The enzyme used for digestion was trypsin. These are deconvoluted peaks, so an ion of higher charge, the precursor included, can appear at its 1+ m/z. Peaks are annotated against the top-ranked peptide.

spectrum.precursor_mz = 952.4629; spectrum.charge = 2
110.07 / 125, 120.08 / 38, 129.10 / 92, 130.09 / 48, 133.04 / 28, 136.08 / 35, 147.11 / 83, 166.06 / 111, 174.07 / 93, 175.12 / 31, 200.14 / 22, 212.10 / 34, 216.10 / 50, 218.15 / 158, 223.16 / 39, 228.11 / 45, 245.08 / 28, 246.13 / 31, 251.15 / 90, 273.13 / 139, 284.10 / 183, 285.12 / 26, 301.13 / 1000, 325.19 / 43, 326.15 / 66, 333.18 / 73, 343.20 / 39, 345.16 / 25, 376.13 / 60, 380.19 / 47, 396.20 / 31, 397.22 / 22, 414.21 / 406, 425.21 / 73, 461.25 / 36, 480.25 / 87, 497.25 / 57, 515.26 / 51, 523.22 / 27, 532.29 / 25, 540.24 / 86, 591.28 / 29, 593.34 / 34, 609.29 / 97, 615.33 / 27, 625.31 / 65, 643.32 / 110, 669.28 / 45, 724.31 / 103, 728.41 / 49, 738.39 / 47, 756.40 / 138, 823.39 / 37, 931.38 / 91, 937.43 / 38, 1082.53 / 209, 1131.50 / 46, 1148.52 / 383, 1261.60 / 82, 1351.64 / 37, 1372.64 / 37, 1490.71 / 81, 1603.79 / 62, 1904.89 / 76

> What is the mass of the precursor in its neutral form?
Using (m/z − 1.00728) × 2, the mass is 1902.911 Da.

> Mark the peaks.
[(147.11, "y1+ +K"), (218.15, "y2+ +A"), (333.18, "y3+ +D"), (480.25, "y4+ +F"), (609.29, "y5+ +E"), (724.31, "y6+ +D"), (823.39, "y7+ +V"), (937.43, "y8+ +N"), (1148.52, "y10+ +PN"), (1261.60, "y11+ +L"), (1490.71, "y13+ +TQ"), (1603.79, "y14+ +L"), (301.13, "b2+ +YH"), (414.21, "b3+ +L"), (515.26, "b4+ +T"), (643.32, "b5+ +Q"), (756.40, "b6+ +L"), (129.10, "y1-H2O+"), (130.09, "y1-NH3+"), (200.14, "y2-H2O+"), (591.28, "y5-H2O+"), (1131.50, "y10-NH3+"), (1372.64, "y12-NH3+"), (396.20, "b3-H2O+"), (497.25, "b4-H2O+"), (625.31, "b5-H2O+"), (738.39, "b6-H2O+"), (273.13, "a2+"), (615.33, "a5+"), (728.41, "a6+"), (212.10, "int. PN"), (223.16, "int. HL-CO"), (245.08, "int. DE"), (251.15, "int. HL"), (325.19, "int. LPN"), (326.15, "int. PNN"), (343.20, "int. LTQ"), (425.21, "int. PNNV"), (540.24, "int. PNNVD"), (669.28, "int. PNNVDE"), (110.07, "imm(H)"), (120.08, "imm(F)"), (136.08, "imm(Y)")]

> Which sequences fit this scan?
YHLTQLPNNVDEFDAK (99%)

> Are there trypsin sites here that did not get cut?
It has none.

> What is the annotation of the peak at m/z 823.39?
Peak at m/z 823.39, assigned y7+: the last 7 residues (VDEFDAK), charge 1+.